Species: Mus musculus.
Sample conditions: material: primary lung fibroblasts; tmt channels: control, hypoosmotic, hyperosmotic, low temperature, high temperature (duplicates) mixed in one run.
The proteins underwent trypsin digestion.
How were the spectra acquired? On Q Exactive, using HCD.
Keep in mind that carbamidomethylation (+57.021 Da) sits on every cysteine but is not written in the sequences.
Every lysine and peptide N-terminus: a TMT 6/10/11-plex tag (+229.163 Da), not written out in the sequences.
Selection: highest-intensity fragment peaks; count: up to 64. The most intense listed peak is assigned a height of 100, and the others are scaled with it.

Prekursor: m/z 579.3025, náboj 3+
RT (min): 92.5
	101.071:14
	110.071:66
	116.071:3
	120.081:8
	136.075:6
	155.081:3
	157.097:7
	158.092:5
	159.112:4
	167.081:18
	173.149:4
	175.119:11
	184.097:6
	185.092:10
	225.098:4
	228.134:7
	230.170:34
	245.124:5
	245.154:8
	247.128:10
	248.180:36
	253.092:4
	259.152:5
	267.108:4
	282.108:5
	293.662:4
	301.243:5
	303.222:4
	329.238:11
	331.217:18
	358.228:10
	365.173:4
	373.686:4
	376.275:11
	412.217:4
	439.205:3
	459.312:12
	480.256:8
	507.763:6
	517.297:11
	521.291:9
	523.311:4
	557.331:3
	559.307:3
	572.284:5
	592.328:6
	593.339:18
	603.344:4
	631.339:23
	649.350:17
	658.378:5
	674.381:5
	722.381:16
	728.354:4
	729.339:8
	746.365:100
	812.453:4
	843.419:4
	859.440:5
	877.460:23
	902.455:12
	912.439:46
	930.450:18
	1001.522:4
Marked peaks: y1 +R (175.119), y4 +AFS (480.256), y5 +L (593.339), y6 +E (722.381), y7 +H (859.440), b1 +Q (358.228), b2 +Y (521.291), b3 +A (592.328), b4 +G (649.350), b6 +LD (877.460), b7(2+) +H (507.763), b8(2+) +E (572.284), y1-NH3 (158.092), y2-NH3 (245.124), b4-H2O (631.339), imm. Q (101.071), imm. H (110.071), imm. F (120.081), imm. Y (136.075), intact tag (230.170)
Likeliest peptide: QYAGLDHELAFSR
P(correct): 0.99
Lower-ranked matches: none found
Chemical formula: C75[13C]4H119N20[15N]O23
Monoisotopic mass: 1734.8892 Da
Mass error: -2.0 ppm
Bonds covered: 9 of 12
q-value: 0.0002
Protein match: Sigma non-opioid intracellular receptor 1 (Sigmar1, O55242)
Position in protein: 48-60
Order taken from the database: L5-D6, A10-S12